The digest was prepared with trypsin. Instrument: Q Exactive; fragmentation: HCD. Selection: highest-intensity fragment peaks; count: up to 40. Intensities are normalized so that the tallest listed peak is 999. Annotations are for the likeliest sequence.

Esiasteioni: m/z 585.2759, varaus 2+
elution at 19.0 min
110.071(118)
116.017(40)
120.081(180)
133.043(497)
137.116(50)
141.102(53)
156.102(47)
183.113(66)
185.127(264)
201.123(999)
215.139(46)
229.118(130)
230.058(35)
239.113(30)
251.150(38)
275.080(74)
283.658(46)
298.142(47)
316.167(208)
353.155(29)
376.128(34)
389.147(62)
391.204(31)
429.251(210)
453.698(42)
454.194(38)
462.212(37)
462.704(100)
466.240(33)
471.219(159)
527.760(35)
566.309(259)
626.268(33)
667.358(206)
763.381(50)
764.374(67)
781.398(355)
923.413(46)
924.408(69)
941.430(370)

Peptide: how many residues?
9 amino acid residues.

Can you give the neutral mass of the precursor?
1168.537 Da, obtained as 2 × (m/z − 1.00728).

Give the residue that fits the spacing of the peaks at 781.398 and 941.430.
The spacing comes out at 160.032. That corresponds to cysteine (C) with carbamidomethylation, residue mass 160.031.

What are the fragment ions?
201.123 = a2, 133.043 = C(cam) immonium, 941.430 = y7, 781.398 = y6, 185.127 = y1, 566.309 = y4, 429.251 = y3, 316.167 = y2, 667.358 = y5, 471.219 = y7^2, 229.118 = b2, 110.071 = H immonium, 462.704 = y7-17^2, 275.080 = int. C(+57.02)N, 924.408 = y7-17, 764.374 = y6-17, 389.147 = b3, 923.413 = y7-18, 283.658 = y4^2, 251.150 = int. HL, 462.212 = y7-18^2, 527.760 = y8^2, 376.128 = int. C(+57.02)NT, 466.240 = int. NTHL, 391.204 = y6^2, 239.113 = int. TH, 353.155 = int. NTH

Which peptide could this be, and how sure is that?
DLC(+57.02)NTHLMR(+10.01)
P(correct): 0.99

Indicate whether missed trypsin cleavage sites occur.
No, none.

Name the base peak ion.
mz=201.123; ion=a2; description=the first 2 residues (DL), charge 1+, minus CO